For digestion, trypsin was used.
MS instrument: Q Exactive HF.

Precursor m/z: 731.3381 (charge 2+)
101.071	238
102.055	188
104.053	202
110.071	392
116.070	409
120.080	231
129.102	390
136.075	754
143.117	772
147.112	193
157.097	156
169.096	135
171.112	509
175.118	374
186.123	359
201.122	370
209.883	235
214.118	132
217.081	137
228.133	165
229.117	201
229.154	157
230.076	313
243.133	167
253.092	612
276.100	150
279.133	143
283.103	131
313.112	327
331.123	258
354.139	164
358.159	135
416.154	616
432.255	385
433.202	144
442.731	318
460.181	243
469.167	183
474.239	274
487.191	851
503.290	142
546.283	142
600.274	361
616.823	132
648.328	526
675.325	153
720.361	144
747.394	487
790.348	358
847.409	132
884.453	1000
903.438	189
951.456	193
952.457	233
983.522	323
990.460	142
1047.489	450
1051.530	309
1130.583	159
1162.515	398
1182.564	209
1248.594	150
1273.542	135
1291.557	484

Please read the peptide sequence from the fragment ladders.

The neutral mass of the precursor (m/z 731.3381, 2+) is 1460.662 Da.

Start at 19.018 (water plus a proton) and follow the y series from the C-terminus:
y1 175.118: +156.100 = R
y3 433.202: +258.084 = maybe E + E
y4 546.283: +113.081 = L/I
y5 675.325: +129.042 = E
y6 790.348: +115.023 = D
y7 903.438: +113.090 = L/I
y8 990.460: +87.022 = S
y9 1047.489: +57.029 = G
y10 1162.515: +115.026 = D
y11 1291.557: +129.042 = E
Beyond the last y ion, up to the whole peptide (MH+): 170.11 = a gap that fits A + V, or G + L/I (order open)

From these steps alone: [170.11 Da]EDGSLDEL[258.084 Da]R. Leu and Ile weigh the same, so both are written L.

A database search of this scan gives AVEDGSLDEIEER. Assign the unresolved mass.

AV accounts for the 170.11 gap (calc. 170.106).
EE accounts for the 258.084 gap (calc. 258.085).
Total: 1460.663 Da calculated, 1460.662 Da from the precursor.

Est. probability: 0.99
Peak identities:
ion	m/z
Imm-E	102.055
a2	143.117
b2	171.112
y1	175.118
int. LDE	358.159
y3	433.202
y4	546.283
y5	675.325
y6	790.348
y7	903.438
y8	990.460
y9	1047.489
y10	1162.515
y11-H2O	1273.542
y11	1291.557